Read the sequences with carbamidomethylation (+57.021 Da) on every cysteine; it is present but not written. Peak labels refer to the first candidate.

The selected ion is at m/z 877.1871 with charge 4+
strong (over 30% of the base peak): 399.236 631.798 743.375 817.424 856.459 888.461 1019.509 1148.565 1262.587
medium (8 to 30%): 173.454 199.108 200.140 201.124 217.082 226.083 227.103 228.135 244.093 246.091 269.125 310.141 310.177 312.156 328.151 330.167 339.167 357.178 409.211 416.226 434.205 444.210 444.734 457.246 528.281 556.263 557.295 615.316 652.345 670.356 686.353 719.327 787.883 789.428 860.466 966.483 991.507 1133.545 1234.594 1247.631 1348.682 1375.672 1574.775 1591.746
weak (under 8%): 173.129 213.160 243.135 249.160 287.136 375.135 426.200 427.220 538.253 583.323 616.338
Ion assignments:
* 310.18 = y2
* 457.25 = y3
* 528.28 = y4
* 615.32 = y5
* 686.35 = y6
* 743.38 = y7
* 856.46 = y8
* 1148.57 = y10
* 1247.63 = y11
* 1348.68 = y12
* 1574.78 = y14
* 399.24 = b3
* 583.32 = b5
* 670.36 = b6
* 817.42 = b7
* 409.21 = b7^2+
* 888.46 = b8
* 444.73 = b8^2+
* 1019.51 = b9
* 1133.55 = b10
* 1262.59 = b11
* 631.80 = b11^2+
* 1375.67 = b12
* 1591.75 = b14
* 966.48 = b17^2+
* 652.35 = b6-18
* 789.43 = a7
* 860.47 = a8
* 991.51 = a9
* 1234.59 = a11
* 173.13 = internal LS-28
* 199.11 = internal EP-28
* 200.14 = internal LN-28
* 201.12 = internal LS
* 217.08 = internal SE
* 226.08 = internal NE-18
* 227.10 = internal EP
* 228.14 = internal LN
* 243.14 = internal LE
* 244.09 = internal NE
* 246.09 = internal MN
* 287.14 = internal GASA
* 310.14 = internal PET-18
* 312.16 = internal ELS-18
* 328.15 = internal PET
* 330.17 = internal ELS
* 339.17 = internal NEL-18
* 357.18 = internal NEL
* 375.14 = internal MNE
* 427.22 = internal LEPS
* 444.21 = internal NELS
* 556.26 = internal PETVE
* 719.33 = internal PETVEY
Putative peptide: RLEPSSFAMNELSELNLPETVEYIGASAFYK
Confidence in the match: firm
Modifications: none | Chemical formula: C158H241N37O51S | Theoretical neutral mass: 3504.7123 Da | Backbone bonds with an ion: 21 of 30 | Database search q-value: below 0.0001 | Protein match: Leucine-rich repeat domain-containing protein (HMPREF0397_0753, D5RC18) | Position in protein: 117-147 | Observed mass: 3504.719 Da | Stretches of unproven order: R1-E3, P4-S5, S13-E14, L15-L17, P18-E19, E22-Y23, Y30-K31

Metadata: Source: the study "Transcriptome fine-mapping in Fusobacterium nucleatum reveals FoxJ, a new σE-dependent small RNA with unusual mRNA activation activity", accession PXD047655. Derived from Fusobacterium nucleatum subsp. nucleatum ATCC 23726. The protein sample was treated with trypsin for digestion. Precursors were fragmented using HCD; instrument: Orbitrap Fusion.